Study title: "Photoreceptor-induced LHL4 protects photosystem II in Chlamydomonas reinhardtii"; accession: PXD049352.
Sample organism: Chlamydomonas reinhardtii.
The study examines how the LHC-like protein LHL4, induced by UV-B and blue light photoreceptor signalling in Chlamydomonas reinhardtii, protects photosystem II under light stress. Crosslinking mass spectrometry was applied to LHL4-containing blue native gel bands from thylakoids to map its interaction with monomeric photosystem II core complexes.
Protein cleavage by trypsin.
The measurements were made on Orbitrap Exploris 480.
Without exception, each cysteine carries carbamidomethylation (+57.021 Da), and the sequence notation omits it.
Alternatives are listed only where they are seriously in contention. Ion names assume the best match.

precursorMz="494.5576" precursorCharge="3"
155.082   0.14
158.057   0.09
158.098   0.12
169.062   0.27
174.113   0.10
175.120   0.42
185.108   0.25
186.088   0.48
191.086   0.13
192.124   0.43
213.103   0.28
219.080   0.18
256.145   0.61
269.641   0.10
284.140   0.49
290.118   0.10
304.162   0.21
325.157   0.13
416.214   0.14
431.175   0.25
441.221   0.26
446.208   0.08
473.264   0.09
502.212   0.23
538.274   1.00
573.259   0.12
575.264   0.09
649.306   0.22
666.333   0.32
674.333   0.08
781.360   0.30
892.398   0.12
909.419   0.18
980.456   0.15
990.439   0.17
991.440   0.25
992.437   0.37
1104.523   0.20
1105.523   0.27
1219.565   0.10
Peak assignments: {"y1": 175.12, "y2": 304.16, "y3": 441.22, "y4": 538.27, "y4++": 269.64, "y5": 666.33, "y6": 781.36, "y7": 909.42, "y8": 980.46, "b2": 284.14, "b3": 431.18, "b4": 502.21, "y5-NH3": 649.31, "y5-NH3++": 325.16, "y7-NH3": 892.40, "y7-H2O++": 446.21, "a2": 256.15, "internal M(+15.99)A-CO": 191.09, "internal M(+15.99)A": 219.08, "internal M(+15.99)AA": 290.12}
ID: (+26.02)-AWM(+15.99)AAQDQPHER
Est. probability: 85%
Mods: an acetaldehyde adduct on the N-terminus and oxidation on M3
Mass error: -0.5 ppm
Matched intensity: 58%
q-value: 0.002
Measured neutral mass: 1480.651 Da